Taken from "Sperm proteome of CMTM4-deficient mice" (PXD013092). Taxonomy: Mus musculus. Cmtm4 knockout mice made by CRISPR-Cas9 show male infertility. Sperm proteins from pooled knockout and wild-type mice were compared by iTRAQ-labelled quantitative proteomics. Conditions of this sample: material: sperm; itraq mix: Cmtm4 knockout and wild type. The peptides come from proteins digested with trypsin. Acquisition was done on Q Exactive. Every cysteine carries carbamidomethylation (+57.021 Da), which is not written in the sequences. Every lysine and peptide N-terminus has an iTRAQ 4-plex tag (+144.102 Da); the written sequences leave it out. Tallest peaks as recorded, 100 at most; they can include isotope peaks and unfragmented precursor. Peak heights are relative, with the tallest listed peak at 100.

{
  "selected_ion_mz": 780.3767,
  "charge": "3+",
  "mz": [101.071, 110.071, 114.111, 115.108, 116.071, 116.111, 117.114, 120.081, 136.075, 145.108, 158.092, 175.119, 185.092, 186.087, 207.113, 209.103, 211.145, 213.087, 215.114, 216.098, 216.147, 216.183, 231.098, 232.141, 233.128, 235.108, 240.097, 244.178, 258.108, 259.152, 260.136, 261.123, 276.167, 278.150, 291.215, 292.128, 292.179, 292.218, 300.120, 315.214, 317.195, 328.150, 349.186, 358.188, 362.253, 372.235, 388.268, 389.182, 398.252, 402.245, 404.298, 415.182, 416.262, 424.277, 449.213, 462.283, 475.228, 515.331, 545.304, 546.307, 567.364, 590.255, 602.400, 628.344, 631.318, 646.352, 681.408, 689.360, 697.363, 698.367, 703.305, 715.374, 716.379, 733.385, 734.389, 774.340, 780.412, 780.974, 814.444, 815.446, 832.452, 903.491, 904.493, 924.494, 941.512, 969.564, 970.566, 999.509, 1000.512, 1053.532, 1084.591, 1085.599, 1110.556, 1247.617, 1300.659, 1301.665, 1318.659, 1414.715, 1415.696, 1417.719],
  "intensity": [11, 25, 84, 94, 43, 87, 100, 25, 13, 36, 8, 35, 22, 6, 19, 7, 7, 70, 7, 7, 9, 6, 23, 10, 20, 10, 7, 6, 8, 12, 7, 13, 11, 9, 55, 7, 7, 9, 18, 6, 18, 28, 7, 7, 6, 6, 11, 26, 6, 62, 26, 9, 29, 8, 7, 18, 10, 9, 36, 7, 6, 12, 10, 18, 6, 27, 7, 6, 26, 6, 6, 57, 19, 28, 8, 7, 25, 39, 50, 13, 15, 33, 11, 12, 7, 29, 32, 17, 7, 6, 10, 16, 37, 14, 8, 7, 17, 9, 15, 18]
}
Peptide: ATVETSVAPYQGQEATFSPDP (firm, 99%)
PTMs: only the fixed ones
Chemical formula: C100[13C]3H155N24[15N]O37
Share of listed intensity explained: 51%
Backbone bonds with an ion: 11 of 20
Protein match: RIKEN cDNA 1700012A03 gene (1700012A03Rik, Q9DAF1)
Residues: 110-130
Annotation:
| m/z | ion |
|---|---|
| 101.071 | imm(Q) |
| 114.111 | tag reporter |
| 115.108 | tag reporter |
| 116.111 | tag reporter |
| 117.114 | tag reporter |
| 120.081 | imm(F) |
| 136.075 | imm(Y) |
| 145.108 | tag ion |
| 213.087 | y2-18 |
| 216.147 | b1 |
| 231.098 | y2 |
| 300.120 | int SPD |
| 317.195 | b2 |
| 328.150 | y3 |
| 388.268 | a3 |
| 389.182 | int PYQ |
| 398.252 | b3-18 |
| 415.182 | y4 |
| 416.262 | b3 |
| 545.304 | b4 |
| 546.307 | b4 13C |
| 628.344 | b5-18 |
| 646.352 | b5 |
| 703.305 | int PYQGQE |
| 715.374 | b6-18 |
| 716.379 | b6-18 13C |
| 733.385 | b6 |
| 734.389 | b6 13C |
| 814.444 | b7-18 |
| 815.446 | b7-18 13C |
| 832.452 | b7 |
| 903.491 | b8 |
| 904.493 | b8 13C |